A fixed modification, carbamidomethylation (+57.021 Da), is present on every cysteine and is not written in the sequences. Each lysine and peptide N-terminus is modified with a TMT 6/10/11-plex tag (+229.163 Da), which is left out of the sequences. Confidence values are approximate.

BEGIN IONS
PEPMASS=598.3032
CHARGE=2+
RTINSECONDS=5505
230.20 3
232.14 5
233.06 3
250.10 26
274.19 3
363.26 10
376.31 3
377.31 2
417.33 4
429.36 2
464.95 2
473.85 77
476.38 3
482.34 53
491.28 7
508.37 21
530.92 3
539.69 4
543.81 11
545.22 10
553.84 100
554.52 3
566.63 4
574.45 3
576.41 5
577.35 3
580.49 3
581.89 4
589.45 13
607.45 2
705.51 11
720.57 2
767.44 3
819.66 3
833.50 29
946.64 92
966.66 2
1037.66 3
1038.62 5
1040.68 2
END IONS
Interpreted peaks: 232.14 (y(2)-H2O) | 250.10 (y(2)) | 363.26 (y(3)) | 429.36 (b(2)) | 491.28 (y(4)) | 576.41 (b(3)) | 589.45 (precursor-H2O++) | 705.51 (b(4)) | 767.44 (y(6)) | 833.50 (b(5)) | 946.64 (b(6))
Sequence: AQFEQLCA
Match probability: 99%
Other contenders: none
Modified residues: only the fixed ones | Calculated monoisotopic mass: 1194.5906 Da | Precursor mass error: +1.0 ppm | Backbone bonds with an ion: 5 of 7 | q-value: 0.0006 | Protein: Heat shock 70 kDa protein 4L (HSPA4L, O95757) | Protein positions: 304-311 | Taxon: Homo sapiens

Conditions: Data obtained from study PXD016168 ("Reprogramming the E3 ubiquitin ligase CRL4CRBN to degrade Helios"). Taxonomy: Homo sapiens. Proteolytic enzyme: trypsin. Spectra were acquired by CID fragmentation; the instrument was Orbitrap Fusion Lumos. MS2 resolution: low (0.5 m/z tolerance).